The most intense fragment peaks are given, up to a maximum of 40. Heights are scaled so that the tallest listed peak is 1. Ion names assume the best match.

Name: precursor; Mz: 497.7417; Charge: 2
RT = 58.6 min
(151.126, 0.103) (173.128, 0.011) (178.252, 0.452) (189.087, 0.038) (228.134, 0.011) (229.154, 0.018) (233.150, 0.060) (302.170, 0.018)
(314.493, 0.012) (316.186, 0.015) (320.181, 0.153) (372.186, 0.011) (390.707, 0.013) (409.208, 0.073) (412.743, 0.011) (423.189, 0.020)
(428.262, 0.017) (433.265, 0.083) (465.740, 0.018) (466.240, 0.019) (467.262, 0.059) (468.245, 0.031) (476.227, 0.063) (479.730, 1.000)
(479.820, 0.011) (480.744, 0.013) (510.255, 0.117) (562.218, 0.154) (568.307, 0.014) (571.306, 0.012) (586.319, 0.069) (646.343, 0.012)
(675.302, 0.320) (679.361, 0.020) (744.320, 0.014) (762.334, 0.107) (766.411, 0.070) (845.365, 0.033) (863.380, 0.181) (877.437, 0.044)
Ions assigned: {"233.150": "y2 +TL", "320.181": "y3 +S", "433.265": "y4 +I", "562.218": "b5", "675.302": "b6 +I", "762.334": "b7 +S", "863.380": "b8 +T", "302.170": "y3-H2O", "744.320": "b7-H2O", "845.365": "b8-H2O", "465.740": "prec-CH4SO++", "466.240": "prec-CH4SO++ 13C"}
Peptide matches:
  ALDDM[Oxidation]ISTL	confident, 99%
Mass error: -0.0 ppm; Taxon: Homo sapiens; Observed mass: 993.469 Da

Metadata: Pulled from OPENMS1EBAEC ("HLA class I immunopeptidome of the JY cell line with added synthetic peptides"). The sample originates from Homo sapiens. Recorded for this sample: strain: JY cell line. The samples were not digested with a protease. Precursors were fragmented using CID.